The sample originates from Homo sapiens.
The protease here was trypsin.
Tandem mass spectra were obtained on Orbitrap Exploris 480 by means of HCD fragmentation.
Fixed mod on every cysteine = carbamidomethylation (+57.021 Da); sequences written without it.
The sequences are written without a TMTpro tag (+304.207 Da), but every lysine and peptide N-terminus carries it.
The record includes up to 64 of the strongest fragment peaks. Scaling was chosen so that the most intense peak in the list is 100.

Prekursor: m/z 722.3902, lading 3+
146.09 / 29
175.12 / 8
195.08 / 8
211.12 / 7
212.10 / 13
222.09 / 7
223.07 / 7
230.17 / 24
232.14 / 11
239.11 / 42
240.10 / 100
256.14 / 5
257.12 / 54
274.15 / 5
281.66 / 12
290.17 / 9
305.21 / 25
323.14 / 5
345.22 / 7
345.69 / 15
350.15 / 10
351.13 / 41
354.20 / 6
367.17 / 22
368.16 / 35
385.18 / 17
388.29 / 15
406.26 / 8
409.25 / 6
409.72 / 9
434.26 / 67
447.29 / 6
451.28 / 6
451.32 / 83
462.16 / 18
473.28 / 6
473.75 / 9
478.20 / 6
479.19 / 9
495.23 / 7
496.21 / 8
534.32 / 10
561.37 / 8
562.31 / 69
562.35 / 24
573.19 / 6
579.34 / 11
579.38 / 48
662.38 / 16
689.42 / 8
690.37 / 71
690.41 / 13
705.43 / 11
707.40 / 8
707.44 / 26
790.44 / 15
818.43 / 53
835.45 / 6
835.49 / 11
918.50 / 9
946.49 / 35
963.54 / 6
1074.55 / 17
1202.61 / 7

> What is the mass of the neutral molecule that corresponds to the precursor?
With 1.00728 as the proton mass, (m/z − 1.00728) × 3 = 2164.149 Da.

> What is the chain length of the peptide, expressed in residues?
It has 12 residues.

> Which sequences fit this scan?
EQQQQQQQQQQK - 99%

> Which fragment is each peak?
| m/z | ion |
|---|---|
| 451.32 | y1+ +K |
| 579.38 | y2+ +Q |
| 707.44 | y3+ +Q |
| 835.49 | y4+ +Q |
| 434.26 | b1+ +E |
| 562.31 | b2+ +Q |
| 690.37 | b3+ +Q |
| 818.43 | b4+ +Q |
| 946.49 | b5+ +Q |
| 1074.55 | b6+ +Q |
| 1202.61 | b7+ +Q |
| 561.37 | y2-H2O+ |
| 562.35 | y2-NH3+ |
| 689.42 | y3-H2O+ |
| 690.41 | y3-NH3+ |
| 406.26 | a1+ |
| 534.32 | a2+ |
| 662.38 | a3+ |
| 790.44 | a4+ |
| 918.50 | a5+ |
| 257.12 | int QQ |
| 385.18 | int QQQ |
| 305.21 | cleaved tag |

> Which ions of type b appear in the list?
b1, b2, b3, b4, b5, b6 and b7.